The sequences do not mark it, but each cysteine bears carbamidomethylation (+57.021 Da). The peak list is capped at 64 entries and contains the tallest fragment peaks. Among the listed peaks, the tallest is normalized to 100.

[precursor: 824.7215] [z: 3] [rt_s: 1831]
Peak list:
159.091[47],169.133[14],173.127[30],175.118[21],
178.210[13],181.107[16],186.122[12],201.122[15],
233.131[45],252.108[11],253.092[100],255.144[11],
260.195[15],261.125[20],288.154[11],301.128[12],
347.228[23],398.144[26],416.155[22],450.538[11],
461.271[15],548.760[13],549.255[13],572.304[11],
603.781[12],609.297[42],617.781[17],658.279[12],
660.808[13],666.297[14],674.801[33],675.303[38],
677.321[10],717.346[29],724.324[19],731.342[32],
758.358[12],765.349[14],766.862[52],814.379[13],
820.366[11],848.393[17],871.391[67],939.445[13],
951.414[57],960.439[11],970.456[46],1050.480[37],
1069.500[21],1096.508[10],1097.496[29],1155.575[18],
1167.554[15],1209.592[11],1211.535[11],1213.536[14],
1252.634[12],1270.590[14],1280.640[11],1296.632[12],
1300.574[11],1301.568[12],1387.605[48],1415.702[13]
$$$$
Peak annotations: 175.118 (y1), 609.297 (y5), 724.324 (y6), 871.391 (y7), 970.456 (y8), 1155.575 (y10), 1270.590 (y11), 201.122 (b2), 288.154 (b3), 960.439 (b9), 255.144 (y2-NH3), 1300.574 (b12-NH3), 173.127 (a2), 1301.568 (b12-NH3 iso1)
Ranked matches:
#1 TVSVHYEGSLEN(deam)GKVFDSSYPR 0.90
PTMs: deamidation on N12
Molecular formula: C109H162N28O38
Intensity explained: 23%
Backbone bonds with an ion: 10 of 21
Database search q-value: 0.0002
Protein: Peptidyl-prolyl cis-trans isomerase (Fjoh_2191, A5FHU6)
Neutral mass: 2471.143 Da

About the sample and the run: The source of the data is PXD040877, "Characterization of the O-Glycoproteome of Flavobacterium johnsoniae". The analysed material came from Flavobacterium johnsoniae UW101. The proteins were cleaved with trypsin. Mass spectrometer used: Orbitrap Fusion Lumos.